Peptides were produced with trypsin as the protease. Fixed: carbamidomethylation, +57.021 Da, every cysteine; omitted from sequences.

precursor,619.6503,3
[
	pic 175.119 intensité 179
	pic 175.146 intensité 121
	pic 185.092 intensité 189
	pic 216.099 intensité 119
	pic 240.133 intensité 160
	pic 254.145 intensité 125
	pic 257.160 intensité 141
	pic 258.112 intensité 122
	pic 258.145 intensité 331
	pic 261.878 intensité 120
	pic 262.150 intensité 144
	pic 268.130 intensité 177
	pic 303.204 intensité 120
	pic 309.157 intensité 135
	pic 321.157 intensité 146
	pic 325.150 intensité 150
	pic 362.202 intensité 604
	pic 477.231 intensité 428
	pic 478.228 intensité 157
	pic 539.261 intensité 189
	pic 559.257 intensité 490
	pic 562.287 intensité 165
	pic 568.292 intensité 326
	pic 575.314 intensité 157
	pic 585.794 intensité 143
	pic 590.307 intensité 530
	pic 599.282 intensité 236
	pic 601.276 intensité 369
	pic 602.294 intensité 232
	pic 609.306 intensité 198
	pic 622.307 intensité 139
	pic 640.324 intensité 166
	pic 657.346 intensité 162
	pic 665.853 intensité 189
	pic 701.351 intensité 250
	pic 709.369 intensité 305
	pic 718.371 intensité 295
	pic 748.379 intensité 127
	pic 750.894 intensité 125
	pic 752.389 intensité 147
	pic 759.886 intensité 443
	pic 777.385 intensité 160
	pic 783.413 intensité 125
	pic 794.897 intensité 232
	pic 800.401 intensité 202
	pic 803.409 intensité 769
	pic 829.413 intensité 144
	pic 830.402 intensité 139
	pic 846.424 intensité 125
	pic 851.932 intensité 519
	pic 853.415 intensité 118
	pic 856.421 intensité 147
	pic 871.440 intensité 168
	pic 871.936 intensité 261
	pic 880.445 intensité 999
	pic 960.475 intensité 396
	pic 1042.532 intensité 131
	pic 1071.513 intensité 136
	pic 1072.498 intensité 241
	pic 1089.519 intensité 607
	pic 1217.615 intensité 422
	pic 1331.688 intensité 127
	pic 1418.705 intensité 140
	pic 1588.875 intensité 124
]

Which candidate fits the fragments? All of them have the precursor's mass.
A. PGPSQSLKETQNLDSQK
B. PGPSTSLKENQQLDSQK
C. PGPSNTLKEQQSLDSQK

B fits best.

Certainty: very high, 99%
Explained peaks:
internal-PS: 185.092
internal-SQ: 216.099
y2-18: 257.160
y2-17: 258.145
b4-18: 321.157
y3: 362.202
y4: 477.231
y15(3+): 568.292
y5: 590.307
y10(2+): 609.306
b7: 640.324
y11-17(2+): 657.346
y11(2+): 665.853
y6-17: 701.351
y12(2+): 709.369
y6: 718.371
b14(2+): 748.379
y13-18(2+): 750.894
y13(2+): 759.886
y14-17(2+): 794.897
y14(2+): 803.409
y7-17: 829.413
y7: 846.424
y15(2+): 851.932
y16-18(2+): 871.440
y16-17(2+): 871.936
y16(2+): 880.445
y8: 960.475
y9-18: 1071.513
y9-17: 1072.498
y9: 1089.519
y10: 1217.615